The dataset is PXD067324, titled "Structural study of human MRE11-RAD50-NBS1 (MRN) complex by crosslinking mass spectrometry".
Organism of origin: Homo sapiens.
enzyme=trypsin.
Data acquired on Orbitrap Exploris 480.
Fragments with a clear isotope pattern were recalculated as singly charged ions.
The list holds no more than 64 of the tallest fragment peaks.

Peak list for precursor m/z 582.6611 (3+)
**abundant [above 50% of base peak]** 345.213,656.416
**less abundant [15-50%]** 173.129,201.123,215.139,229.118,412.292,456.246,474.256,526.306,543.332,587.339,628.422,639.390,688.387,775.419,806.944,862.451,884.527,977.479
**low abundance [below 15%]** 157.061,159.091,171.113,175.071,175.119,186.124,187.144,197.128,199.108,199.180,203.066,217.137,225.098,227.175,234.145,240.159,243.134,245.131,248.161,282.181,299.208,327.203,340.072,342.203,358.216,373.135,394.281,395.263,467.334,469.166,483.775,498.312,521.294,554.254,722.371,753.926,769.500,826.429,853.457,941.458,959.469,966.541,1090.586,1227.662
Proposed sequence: (cam)-KLLMLIDSSTLEPTK - 65%; else K(cam)LLMLIDSSTLEPTK - 25%
Too few site-determining ions to place the modification firmly.
Organism: Homo sapiens; Precursor neutral mass: 1744.961 Da
Peak assignments (first sequence):
int. SS-18 157.061
int. PT-28 171.113
int. SS 175.071
b1 186.124
int. TL-28 187.144
int. TL-18 197.128
int. PT 199.108
int. LL-28 199.180
int. DS 203.066
int. TL 215.139
int. LM-28 217.137
int. LL 227.175
y4-17^2 229.118
int. LE 243.134
int. LM 245.131
y2 248.161
b2-17 282.181
b2 299.208
y3-18 327.203
int. LID 342.203
y3 345.213
int. LLM 358.216
b3-18 394.281
b3-17 395.263
b3 412.292
y4-18 456.246
y4 474.256
b4-17 526.306
b4 543.332
y5 587.339
a5 628.422
b5-17 639.390
b5 656.416
y6 688.387
b6 769.500
y7 775.419
y8 862.451
b7 884.527
y9-18 959.469
y9 977.479